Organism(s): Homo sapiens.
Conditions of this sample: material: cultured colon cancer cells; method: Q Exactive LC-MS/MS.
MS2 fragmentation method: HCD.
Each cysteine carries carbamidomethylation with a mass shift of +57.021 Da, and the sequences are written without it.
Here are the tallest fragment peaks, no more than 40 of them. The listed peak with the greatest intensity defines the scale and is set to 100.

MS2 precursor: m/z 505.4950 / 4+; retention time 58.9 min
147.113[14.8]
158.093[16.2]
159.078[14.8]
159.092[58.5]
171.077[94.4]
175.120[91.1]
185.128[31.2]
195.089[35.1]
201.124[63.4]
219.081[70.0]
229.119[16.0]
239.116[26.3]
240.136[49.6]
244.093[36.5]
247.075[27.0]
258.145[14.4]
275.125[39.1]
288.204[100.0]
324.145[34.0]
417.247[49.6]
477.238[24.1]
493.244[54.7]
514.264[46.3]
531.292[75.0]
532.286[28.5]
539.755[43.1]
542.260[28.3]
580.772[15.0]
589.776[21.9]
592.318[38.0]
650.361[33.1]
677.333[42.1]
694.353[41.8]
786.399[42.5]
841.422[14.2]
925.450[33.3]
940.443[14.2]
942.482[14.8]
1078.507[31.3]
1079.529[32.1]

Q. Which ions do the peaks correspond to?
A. 288.204 = y2 | 175.120 = y1 | 531.292 = y4 | 219.081 = a2 | 159.092 = W immonium | 240.136 = int EK-H2O | 417.247 = y3 | 514.264 = y4-NH3 | 677.333 = y5-NH3 | 694.353 = y5 | 275.125 = int HH | 244.093 = int NE | 324.145 = int WH | 925.450 = y7-NH3 | 1079.529 = y8 | 247.075 = b2 | 239.116 = int HT | 589.776 = b9(2+) | 158.093 = y1-NH3 | 580.772 = b9-H2O(2+) | 258.145 = int EK | 841.422 = y6 | 940.443 = b7

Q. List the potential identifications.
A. DMEKIWHHTFYNELR (confidence 0.99)

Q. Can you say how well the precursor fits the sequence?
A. The calculated value is m/z 505.4940, and the resulting error is +2.0 ppm.